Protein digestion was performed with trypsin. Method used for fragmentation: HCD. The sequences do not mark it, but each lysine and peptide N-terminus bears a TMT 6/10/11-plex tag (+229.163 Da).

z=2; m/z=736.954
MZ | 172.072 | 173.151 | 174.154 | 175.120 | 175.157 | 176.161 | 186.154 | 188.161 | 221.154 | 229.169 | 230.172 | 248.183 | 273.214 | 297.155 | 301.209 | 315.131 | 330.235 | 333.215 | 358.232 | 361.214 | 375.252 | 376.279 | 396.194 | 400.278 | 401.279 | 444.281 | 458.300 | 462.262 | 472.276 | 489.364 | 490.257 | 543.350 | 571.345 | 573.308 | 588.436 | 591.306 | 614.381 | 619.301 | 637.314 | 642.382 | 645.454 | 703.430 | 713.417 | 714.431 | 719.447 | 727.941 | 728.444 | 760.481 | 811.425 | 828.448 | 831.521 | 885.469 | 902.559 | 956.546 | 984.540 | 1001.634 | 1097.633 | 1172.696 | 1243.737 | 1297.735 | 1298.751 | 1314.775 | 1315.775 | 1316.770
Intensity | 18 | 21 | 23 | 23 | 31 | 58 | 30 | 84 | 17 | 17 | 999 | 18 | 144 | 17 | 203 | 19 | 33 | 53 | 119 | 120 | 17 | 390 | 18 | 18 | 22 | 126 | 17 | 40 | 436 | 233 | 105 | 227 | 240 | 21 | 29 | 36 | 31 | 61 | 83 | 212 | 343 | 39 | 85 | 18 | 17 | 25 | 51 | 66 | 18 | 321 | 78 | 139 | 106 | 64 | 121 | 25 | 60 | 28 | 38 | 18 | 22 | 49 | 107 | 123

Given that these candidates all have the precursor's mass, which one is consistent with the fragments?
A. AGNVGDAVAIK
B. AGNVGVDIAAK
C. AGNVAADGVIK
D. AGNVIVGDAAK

AGNVAADGVIK, candidate C. Number of matched b and y ions: 11 for A, 9 for B, 19 for C and 9 for D.

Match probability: 0.99
Interpreted peaks:
int. GN: 172.072
tag ion: 230.172
a1: 273.214
b1: 301.209
int. AADG: 315.131
a2: 330.235
b2: 358.232
y1: 376.279
a3: 444.281
b3: 472.276
y2: 489.364
a4: 543.350
b4: 571.345
y3: 588.436
b5: 642.382
y4: 645.454
b6: 713.417
precursor-H2O^2: 727.941
precursor-NH3^2: 728.444
y5: 760.481
b7-NH3: 811.425
b7: 828.448
y6: 831.521
b8: 885.469
y7: 902.559
a9: 956.546
b9: 984.540
y8: 1001.634
b10: 1097.633
y10: 1172.696